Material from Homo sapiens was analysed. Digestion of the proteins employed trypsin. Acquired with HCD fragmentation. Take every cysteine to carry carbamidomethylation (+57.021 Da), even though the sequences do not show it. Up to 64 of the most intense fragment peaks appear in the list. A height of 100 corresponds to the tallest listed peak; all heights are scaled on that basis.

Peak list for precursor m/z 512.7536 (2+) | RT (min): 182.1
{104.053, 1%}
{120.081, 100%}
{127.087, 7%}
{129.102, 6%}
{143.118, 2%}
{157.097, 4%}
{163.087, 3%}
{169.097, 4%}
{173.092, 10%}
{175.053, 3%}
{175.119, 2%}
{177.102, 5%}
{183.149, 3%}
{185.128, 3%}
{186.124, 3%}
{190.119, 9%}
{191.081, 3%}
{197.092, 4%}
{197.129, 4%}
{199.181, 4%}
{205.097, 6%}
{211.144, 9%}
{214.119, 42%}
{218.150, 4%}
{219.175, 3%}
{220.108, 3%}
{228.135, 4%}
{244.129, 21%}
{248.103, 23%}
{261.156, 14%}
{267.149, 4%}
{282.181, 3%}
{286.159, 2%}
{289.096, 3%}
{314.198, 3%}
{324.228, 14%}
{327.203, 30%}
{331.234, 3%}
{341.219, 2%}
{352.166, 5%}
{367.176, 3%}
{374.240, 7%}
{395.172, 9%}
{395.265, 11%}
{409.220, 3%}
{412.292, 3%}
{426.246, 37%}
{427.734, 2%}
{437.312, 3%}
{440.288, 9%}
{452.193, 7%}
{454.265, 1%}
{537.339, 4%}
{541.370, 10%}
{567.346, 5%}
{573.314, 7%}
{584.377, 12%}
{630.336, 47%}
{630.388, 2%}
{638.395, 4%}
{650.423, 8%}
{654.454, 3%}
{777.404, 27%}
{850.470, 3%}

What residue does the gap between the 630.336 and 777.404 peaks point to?
A gap of 147.068 fits phenylalanine (F), residue mass 147.068.

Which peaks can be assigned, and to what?
y(1) 175.119 | y(4) 426.246 | y(5) 573.314 | y(6) 630.336 | y(7) 777.404 | b(2) 248.103 | b(3) 395.172 | b(4) 452.193 | y(4)-NH3 409.220 | a(2) 220.108 | a(3) 367.176 | int. FG-CO 177.102 | int. FG 205.097 | int. FFG 352.166 | Imm-F 120.081

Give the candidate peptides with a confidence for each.
(+43.01)-GFFGFPGPR
Match confidence: 0.99
Alternative assignments: -

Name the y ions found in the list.
y1, y4, y5, y6 and y7.